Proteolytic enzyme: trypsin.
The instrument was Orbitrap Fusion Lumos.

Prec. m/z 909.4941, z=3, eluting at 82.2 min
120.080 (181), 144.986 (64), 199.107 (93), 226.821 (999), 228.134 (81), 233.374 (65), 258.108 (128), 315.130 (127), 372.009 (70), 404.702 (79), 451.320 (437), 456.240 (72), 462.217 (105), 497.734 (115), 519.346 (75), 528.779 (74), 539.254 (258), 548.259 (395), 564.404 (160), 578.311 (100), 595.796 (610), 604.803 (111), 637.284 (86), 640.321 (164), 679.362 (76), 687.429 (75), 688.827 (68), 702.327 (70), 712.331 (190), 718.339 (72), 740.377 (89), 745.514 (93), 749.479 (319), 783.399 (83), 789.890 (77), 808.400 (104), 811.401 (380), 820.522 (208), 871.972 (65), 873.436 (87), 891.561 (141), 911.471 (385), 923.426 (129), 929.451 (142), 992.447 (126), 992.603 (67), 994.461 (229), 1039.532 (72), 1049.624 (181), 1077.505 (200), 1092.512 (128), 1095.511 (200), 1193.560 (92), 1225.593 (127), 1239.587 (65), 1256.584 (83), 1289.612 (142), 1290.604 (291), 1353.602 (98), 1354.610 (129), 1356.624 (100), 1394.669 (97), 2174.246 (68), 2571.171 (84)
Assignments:
451.320 y1+ +K(+304.21)
564.404 y2+ +I
749.479 y4+ +GQ
820.522 y5+ +A
891.561 y6+ +A
992.603 y7+ +T
1049.624 y8+ +G
578.311 b3+ +(+304.21)-SGE
679.362 b4+ +T
808.400 b5+ +E
923.426 b6+ +D
994.461 b7+ +A
1095.511 b8+ +T
1394.669 b11+ +IAD
1077.505 b8-H2O+
228.134 int(AVG)
Shortlist:
* (+304.21)-SGETEDATIADLAVGTAAGQIK(+304.21): near certain
Modified residues: a TMTpro tag on the N-terminus and a TMTpro tag on K22 | Calculated mass: 2725.4631 Da | Mass error: -1.0 ppm | Explained intensity: 27% | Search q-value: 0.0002 | Precursor neutral mass: 2725.460 Da | Stretches of unproven order: S1-E3, I9-D11, L12-V14, G19-Q20